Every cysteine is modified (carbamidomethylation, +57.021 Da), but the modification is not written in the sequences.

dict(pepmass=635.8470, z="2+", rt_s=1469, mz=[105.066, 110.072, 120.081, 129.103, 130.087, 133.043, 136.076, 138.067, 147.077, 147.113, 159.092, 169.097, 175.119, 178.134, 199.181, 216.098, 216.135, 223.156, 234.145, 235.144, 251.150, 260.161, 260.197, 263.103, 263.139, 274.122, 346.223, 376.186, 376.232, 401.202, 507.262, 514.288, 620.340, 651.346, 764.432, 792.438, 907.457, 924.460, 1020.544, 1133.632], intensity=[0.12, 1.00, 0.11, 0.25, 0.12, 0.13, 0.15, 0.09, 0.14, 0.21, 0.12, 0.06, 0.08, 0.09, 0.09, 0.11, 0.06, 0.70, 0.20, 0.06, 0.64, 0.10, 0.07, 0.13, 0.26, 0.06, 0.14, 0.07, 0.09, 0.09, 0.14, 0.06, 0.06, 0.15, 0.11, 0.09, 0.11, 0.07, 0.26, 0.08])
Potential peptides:
- HLLDTALCISK, 0.99
Molecular formula: C55H95N15O17S | Calculated monoisotopic mass: 1269.6751 Da | Matched intensity: 70% | Protein: Heat shock protein 110 (PF3D7_0708800, Q8IC01) | Organism: Plasmodium falciparum | Order taken from the database: T5-A6
Assigned peaks: 110.072 -> immonium H | 129.103 -> y1-H2O | 130.087 -> y1-NH3 | 133.043 -> immonium C(cam) | 147.113 -> y1 | 216.135 -> y2-H2O | 223.156 -> a2 | 234.145 -> y2 | 251.150 -> b2 | 274.122 -> internal-LC | 346.223 -> b3-H2O | 401.202 -> internal-LDTA | 507.262 -> y4 | 620.340 -> y5 | 651.346 -> b6 | 764.432 -> b7 | 792.438 -> y7 | 907.457 -> y8 | 924.460 -> b8 | 1020.544 -> y9 | 1133.632 -> y10

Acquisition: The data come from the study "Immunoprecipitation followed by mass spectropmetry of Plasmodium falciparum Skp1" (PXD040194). Organism: Plasmodium falciparum 3D7. Enzyme: trypsin. The instrument was Q Exactive HF, and the fragmentation method was HCD.